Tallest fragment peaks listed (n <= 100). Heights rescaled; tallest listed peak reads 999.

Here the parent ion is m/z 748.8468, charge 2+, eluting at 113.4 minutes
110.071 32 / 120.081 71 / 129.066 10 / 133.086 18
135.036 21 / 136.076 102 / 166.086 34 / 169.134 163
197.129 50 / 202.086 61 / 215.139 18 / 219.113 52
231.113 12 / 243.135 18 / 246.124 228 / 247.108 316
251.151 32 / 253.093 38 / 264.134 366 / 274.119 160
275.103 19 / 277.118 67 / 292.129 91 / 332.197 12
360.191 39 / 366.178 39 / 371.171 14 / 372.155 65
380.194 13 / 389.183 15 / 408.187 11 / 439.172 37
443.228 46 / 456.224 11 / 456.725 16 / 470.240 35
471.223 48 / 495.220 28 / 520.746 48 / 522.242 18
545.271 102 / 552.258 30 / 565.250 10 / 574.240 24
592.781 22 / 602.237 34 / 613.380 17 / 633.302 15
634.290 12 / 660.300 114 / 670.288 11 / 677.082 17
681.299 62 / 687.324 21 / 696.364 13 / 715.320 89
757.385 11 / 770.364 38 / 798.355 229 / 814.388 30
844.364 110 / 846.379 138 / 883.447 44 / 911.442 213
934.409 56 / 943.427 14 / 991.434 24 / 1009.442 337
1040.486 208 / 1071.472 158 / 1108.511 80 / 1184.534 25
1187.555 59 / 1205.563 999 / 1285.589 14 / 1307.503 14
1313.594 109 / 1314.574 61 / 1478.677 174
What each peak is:
110.071 imm H
120.081 imm F
136.076 imm Y
166.086 y1
169.134 internal PV-CO
197.129 internal PV
215.139 internal LE-CO
243.135 internal LE
251.151 internal HL
253.093 internal DH
264.134 a2
274.119 b2-H2O
275.103 b2-NH3
277.118 y2-H2O
292.129 b2
360.191 internal YPV
366.178 internal DHL
371.171 b3-H2O
372.155 b3-NH3
380.194 internal HLE
389.183 b3
439.172 internal WDH
470.240 b4-H2O
471.223 b4-NH3
495.220 internal DHLE
545.271 y4
552.258 internal WDHL
592.781 b9-H2O^2
602.237 internal YWDH
633.302 b5-H2O
634.290 b5-NH3
660.300 y5
798.355 internal PVYWDH
846.379 y6
934.409 b7-H2O
991.434 y7-H2O
1009.442 y7
1071.472 b8-H2O
1108.511 y8
1187.555 y9-H2O
1205.563 y9
1313.594 b10-H2O
1314.574 b10-NH3
Possible peptides: {"QYPVYWDHLEF": "99%"}
Theoretical neutral mass: 1495.6772 Da; Error: +1.2 ppm; Matched intensity: 67%; Bonds covered: 7 of 10; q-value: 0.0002; Protein's organism: Homo sapiens

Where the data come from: Species of origin: Homo sapiens. Conditions of this sample: material: primary tumor tissue (sigmoid colon); clinical group: colon adenocarcinoma; extract: HLA class I peptides (W6/32 immunoprecipitation). No protease was added before measurement. Instrument = Orbitrap Ascend.